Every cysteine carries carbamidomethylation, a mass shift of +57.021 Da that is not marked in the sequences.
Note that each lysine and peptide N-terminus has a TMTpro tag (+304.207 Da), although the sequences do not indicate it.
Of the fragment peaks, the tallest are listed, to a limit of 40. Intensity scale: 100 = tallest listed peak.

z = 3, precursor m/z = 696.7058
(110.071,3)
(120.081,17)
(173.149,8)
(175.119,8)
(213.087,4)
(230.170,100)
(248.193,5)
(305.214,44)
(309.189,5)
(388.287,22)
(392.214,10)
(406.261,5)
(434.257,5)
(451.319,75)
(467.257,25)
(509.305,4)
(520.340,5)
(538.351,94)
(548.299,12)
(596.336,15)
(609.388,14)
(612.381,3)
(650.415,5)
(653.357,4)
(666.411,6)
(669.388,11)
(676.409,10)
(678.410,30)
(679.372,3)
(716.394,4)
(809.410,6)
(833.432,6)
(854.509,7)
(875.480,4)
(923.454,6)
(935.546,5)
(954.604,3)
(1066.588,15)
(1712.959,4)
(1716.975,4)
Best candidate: ENFNNVPDLELNPIR, very likely
Theoretical neutral mass: 2087.0972 Da
Precursor error: -0.8 ppm
Cleavages seen: 8 of 14
Protein's organism: Homo sapiens
Neutral mass: 2087.096 Da
Residues whose order the peaks leave open: F3-N4, P7-D8, L9-E10, L11-I14
Explained peaks: {"120.081": "immonium F", "175.119": "y1", "305.214": "cleaved tag", "406.261": "a1", "434.257": "b1", "548.299": "b2", "612.381": "y5", "809.410": "b4", "854.509": "y7", "923.454": "b5", "1066.588": "y9"}

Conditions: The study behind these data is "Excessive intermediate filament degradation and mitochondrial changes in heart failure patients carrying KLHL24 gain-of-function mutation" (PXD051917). Source species: Homo sapiens. Enzyme: trypsin. Note that the data were acquired on Orbitrap Exploris 480 with HCD fragmentation.